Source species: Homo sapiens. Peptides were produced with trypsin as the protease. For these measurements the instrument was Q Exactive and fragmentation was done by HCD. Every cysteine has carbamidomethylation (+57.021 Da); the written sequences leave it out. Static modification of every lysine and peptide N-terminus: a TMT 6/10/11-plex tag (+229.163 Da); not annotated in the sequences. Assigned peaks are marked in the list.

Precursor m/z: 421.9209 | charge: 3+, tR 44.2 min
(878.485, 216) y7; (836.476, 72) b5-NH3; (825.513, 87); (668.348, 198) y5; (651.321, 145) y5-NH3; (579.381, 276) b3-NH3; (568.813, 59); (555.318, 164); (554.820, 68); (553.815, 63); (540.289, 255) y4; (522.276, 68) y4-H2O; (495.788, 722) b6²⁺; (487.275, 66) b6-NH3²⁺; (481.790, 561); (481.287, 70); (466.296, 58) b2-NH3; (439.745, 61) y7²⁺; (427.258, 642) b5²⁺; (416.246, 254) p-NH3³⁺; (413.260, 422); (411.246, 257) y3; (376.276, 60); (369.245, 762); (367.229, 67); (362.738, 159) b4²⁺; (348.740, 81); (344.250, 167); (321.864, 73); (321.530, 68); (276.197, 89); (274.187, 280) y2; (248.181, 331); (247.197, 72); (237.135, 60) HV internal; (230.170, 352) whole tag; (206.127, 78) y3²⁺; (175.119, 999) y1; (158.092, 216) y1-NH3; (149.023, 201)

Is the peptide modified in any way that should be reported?
No, none.

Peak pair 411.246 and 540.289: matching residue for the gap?
Difference 129.043, in line with glutamate (E) (residue mass 129.043).

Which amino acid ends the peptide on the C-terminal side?
Arginine (R)

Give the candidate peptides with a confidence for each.
RPLQEHVR
Probability: 0.99
Next best: none in contention

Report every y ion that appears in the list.
y1, y2, y3, y4, y5 and y7.

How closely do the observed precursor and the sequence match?
The error is -0.1 ppm, given a calculated m/z of 421.9210.